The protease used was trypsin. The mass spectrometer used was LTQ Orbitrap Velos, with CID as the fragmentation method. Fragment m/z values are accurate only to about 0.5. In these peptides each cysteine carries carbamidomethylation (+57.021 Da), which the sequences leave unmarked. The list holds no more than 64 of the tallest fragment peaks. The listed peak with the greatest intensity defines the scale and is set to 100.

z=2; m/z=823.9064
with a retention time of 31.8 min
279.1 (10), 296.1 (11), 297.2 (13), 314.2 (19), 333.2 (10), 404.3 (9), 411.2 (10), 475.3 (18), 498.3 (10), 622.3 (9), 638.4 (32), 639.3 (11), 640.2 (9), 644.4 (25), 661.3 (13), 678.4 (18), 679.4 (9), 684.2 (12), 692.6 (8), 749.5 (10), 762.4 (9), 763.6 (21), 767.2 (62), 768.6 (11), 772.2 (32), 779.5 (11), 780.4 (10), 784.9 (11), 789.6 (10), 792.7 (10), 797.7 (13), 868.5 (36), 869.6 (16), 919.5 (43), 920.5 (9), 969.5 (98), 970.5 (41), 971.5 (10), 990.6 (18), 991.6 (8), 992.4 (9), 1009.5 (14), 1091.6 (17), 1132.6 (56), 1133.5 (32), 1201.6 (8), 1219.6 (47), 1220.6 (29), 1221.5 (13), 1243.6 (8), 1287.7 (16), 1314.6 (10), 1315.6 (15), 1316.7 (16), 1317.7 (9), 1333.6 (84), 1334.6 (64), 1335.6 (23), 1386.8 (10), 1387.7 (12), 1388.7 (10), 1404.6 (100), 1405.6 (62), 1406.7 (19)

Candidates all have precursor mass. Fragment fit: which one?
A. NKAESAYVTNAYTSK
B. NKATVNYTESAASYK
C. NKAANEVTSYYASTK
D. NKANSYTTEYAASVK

D

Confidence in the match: almost certain
What each peak is: 333.2: y3, 404.3: y4, 475.3: y5, 638.4: y6, 868.5: y8, 969.5: y9, 1132.6: y10, 1219.6: y11, 1333.6: y12, 1404.6: y13, 314.2: b3, 678.4: b6, 1009.5: b9, 1243.6: b11, 622.3: b11++, 1314.6: b12, 1315.6: y12-H2O, 296.1: b3-H2O, 297.2: b3-NH3, 411.2: b4-NH3, 498.3: b5-NH3, 661.3: b6-NH3, 762.4: b7-NH3, 992.4: b9-NH3, 692.6: b13-H2O++, 639.3: y6 isotope, 679.4: b6 isotope, 869.6: y8 isotope, 970.5: y9 isotope, 1133.5: y10 isotope, 1220.6: y11 isotope, 1334.6: y12 isotope, 1405.6: y13 isotope